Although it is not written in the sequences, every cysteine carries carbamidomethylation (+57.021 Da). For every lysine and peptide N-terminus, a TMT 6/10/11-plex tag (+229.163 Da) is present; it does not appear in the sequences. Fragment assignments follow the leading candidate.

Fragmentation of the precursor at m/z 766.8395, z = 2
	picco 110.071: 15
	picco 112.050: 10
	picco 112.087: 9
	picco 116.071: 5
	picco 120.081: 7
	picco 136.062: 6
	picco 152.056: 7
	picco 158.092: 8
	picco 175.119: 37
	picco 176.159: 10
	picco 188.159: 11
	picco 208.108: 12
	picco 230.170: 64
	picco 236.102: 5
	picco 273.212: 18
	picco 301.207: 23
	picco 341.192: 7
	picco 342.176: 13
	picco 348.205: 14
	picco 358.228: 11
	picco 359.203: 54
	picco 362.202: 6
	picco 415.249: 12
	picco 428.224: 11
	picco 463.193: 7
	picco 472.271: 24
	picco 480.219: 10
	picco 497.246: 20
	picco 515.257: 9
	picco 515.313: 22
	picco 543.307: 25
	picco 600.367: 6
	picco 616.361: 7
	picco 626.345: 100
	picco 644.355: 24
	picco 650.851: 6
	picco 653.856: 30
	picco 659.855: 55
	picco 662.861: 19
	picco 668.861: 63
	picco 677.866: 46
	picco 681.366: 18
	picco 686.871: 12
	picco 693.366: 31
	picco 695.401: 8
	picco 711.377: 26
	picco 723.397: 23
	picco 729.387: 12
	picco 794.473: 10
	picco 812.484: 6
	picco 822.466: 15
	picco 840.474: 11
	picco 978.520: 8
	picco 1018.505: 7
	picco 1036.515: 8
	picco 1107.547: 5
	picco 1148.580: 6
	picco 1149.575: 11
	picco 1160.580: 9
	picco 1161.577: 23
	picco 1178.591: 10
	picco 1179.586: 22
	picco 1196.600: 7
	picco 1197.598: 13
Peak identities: 175.119 (y1 +R); 359.203 (y3 +PS); 301.207 (b1 +A); 358.228 (b2 +G); 415.249 (b3 +G); 472.271 (b4 +G); 543.307 (b5 +A); 158.092 (y1-17); 341.192 (y3-18); 342.176 (y3-17); 428.224 (y4-98); 515.257 (y5-98); 711.377 (y7-98); 626.345 (b6-98); 723.397 (b7-98); 822.466 (b8-98); 273.212 (a1); 515.313 (a5); 112.087 (imm. R-17); 230.170 (whole tag)
Proposed peptides:
  AGGGAT[Phospho]PVSS[Phospho]PSR, 95%
Molecular formula: C54[13C]4H100N17[15N]O26P2
Precursor error: +0.6 ppm
Bonds covered: 7 of 12
Observed mass: 1531.664 Da
Order taken from the database: T6-S10, P11-S12

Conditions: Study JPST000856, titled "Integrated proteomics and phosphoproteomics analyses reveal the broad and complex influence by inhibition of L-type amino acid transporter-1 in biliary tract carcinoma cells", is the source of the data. Biological source: Homo sapiens. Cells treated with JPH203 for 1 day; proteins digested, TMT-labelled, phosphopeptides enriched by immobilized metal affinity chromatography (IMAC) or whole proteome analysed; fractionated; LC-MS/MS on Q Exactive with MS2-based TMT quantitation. Sample details: strain: KKU-100; material: biliary tract cancer cells; extract: IMAC phosphopeptide enrichment. Digested with trypsin. Measured on Q Exactive.